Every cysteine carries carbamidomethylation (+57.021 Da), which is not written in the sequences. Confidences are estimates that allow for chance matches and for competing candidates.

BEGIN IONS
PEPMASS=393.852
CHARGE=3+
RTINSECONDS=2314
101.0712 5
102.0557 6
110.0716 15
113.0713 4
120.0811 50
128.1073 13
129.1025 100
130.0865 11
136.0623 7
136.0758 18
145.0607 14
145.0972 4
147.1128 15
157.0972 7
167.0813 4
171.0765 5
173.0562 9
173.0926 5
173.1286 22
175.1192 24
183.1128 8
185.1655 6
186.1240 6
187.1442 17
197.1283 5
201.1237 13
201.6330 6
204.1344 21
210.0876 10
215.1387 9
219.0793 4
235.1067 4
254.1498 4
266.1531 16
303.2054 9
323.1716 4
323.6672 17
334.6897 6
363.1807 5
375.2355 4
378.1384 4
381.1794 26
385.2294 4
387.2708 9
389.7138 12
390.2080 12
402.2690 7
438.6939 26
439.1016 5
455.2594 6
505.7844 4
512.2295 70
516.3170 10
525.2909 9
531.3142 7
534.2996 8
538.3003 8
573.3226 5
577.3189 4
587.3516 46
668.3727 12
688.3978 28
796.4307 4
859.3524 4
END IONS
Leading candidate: GVFDDDEARR
Match probability: 0.99
Not ruled out: none in contention
Modifications: none; Elemental formula: C48H74N16O19; Explained intensity: 42%; Cleavages seen: 7 of 9; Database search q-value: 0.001; Measured neutral mass: 1178.534 Da; Peptide ends: one end was not made by the enzyme
Peak identities: 175.1192 [y1], 201.6330 [y3 2+], 266.1531 [y4 2+], 323.6672 [y5 2+], 381.1794 [y6 2+], 438.6939 [y7 2+], 512.2295 [y8 2+], 157.0972 [b2], 385.2294 [y3-NH3], 859.3524 [y7-NH3], 129.1025 [a2], 102.0557 [immonium E], 120.0811 [immonium F]

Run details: The protease here was trypsin. For these measurements the instrument was Q Exactive HF and fragmentation was done by HCD.